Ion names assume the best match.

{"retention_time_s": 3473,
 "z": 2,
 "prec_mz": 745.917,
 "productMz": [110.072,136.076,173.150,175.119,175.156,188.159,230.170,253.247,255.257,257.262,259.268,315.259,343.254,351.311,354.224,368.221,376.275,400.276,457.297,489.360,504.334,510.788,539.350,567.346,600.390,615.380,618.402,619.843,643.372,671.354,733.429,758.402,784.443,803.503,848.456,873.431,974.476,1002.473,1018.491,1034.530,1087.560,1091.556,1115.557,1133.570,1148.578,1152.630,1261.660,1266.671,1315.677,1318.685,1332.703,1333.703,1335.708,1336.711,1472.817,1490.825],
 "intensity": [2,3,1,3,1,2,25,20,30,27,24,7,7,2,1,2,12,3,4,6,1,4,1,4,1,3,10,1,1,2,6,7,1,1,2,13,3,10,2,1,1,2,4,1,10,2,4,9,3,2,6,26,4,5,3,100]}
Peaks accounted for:
376.275,y(1)
489.360,y(2)
618.402,y(3)
733.429,y(4)
848.456,y(5)
1034.530,y(6)
1091.556,y(7)
1148.578,y(8)
343.254,b(1)
400.276,b(2)
457.297,b(3)
643.372,b(4)
758.402,b(5)
873.431,b(6)
1002.473,b(7)
1115.557,b(8)
600.390,y(3)-H2O
315.259,a(1)
615.380,a(4)
974.476,a(7)
1087.560,a(8)
1490.825,precursor
230.170,tag ion
Assignment: (tmt)-LGGWDDEIK(tmt)
Certainty: 0.99
Also possible: none
Modified residues: a TMT 6/10/11-plex tag on the N-terminus and a TMT 6/10/11-plex tag on K9
Formula: C62[13C]8H109N13[15N]2O20
Calculated monoisotopic mass: 1489.8182 Da
Intensity explained: 54%
Cleavages seen: 8 of 8
From protein: Low-temperature-induced 65 kDa protein (KIW84_012911, A0A9D5BIT4)
Residues: 987-995
Species: Pisum sativum
Stretches of unproven order: none

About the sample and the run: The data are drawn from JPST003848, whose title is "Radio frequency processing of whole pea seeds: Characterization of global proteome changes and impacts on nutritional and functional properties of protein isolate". Sample organism: Lathyrus oleraceus subsp. oleraceus. Sample conditions: material: seed protein isolate. Protease used: trypsin. What were the spectra measured on? Q Exactive.